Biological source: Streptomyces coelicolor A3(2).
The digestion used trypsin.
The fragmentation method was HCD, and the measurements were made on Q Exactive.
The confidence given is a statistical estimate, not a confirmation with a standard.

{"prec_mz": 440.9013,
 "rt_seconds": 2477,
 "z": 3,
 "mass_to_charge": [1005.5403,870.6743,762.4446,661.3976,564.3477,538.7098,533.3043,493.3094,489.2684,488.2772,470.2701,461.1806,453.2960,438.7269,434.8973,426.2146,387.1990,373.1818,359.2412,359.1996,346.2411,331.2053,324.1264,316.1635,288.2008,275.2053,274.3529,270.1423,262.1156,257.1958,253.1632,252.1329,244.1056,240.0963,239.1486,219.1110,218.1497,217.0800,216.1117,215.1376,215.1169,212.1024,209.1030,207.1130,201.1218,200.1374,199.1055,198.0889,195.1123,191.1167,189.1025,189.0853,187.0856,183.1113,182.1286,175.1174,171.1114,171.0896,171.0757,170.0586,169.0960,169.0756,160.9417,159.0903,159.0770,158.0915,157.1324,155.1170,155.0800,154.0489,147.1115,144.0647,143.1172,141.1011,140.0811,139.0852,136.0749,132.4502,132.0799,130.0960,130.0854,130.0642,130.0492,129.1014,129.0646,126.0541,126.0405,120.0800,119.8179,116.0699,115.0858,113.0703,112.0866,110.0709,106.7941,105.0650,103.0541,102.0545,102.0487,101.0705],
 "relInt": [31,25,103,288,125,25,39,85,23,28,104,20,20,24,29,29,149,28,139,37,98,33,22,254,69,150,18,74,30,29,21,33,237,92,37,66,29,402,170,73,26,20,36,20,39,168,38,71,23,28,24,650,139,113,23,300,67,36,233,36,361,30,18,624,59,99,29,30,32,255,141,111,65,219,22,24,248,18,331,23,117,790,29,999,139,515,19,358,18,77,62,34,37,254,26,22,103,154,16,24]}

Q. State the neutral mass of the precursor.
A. That works out to 1319.682 Da: (m/z − 1.00728) × 3.

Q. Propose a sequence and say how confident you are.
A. SEVGWTPAFAKK
Confidence: secure, 99%

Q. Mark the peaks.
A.
  147.1115 y(1)
  275.2053 y(2)
  346.2411 y(3)
  493.3094 y(4)
  564.3477 y(5)
  661.3976 y(6)
  331.2053 y(6)++
  762.4446 y(7)
  1005.5403 y(9)
  217.0800 b(2)
  129.1014 y(1)-H2O
  130.0854 y(1)-NH3
  257.1958 y(2)-H2O
  189.0853 a(2)
  434.8973 p-H2O+++
  252.1329 int TPA-H2O
  270.1423 int TPA
  316.1635 int PAF
  387.1990 int PAFA
  102.0545 Imm-E
  120.0800 Imm-F
  159.0903 Imm-W

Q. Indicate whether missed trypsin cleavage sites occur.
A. 1; cleavage was missed after K11.

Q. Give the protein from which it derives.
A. Maltose-binding protein (malE, Q7AKP1), residues 97 to 108.